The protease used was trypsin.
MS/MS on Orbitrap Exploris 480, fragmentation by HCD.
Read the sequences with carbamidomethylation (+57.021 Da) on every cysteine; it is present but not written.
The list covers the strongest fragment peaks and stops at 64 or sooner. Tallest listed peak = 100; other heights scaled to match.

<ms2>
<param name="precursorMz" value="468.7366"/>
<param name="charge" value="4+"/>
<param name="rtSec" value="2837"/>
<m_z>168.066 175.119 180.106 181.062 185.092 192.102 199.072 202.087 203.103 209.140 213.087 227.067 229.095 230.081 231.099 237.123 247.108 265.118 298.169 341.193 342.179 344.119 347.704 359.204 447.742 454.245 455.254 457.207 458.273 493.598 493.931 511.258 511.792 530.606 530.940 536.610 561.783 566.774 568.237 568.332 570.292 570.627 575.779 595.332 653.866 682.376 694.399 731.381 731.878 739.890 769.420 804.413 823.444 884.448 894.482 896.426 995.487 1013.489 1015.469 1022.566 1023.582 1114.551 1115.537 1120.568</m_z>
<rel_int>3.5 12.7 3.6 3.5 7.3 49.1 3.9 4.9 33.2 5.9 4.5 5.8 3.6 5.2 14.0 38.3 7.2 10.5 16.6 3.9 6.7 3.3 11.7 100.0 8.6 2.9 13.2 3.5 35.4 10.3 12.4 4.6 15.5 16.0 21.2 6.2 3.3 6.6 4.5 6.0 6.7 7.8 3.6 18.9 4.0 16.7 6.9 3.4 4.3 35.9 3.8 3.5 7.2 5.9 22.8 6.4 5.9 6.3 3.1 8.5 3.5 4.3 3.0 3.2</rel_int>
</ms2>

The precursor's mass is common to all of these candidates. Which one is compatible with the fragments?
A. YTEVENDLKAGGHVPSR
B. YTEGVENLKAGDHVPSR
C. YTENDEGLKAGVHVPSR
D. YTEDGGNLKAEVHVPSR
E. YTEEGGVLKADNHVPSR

Pick D, YTEDGGNLKAEVHVPSR. Matched fragment ions of the b and y series: 12 for A, 12 for B, 14 for C, 22 for D and 12 for E.

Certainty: 99%
Fragment ions: 175.119: y1, 180.106: y3 2+, 185.092: int(PS), 203.103: int(TE-CO), 213.087: int(TE-H2O), 229.095: int(GGN), 231.099: int(TE), 237.123: a2, 247.108: b2-H2O, 265.118: b2, 298.169: y5 2+, 341.193: y3-H2O, 342.179: y3-NH3, 344.119: int(DGGN), 347.704: y6 2+, 359.204: y3, 447.742: y8 2+, 455.254: y13 3+, 458.273: y4, 493.598: y14 3+, 493.931: y14 3+ isotope, 511.792: y9 2+, 536.610: y15 3+, 568.332: y10 2+, 570.292: y16 3+, 570.627: y16 3+ isotope, 595.332: y5, 653.866: y12 2+, 682.376: y13 2+, 694.399: y6, 731.381: y14-NH3 2+, 731.878: y14-NH3 2+ isotope, 739.890: y14 2+, 804.413: y15 2+, 823.444: y7, 894.482: y8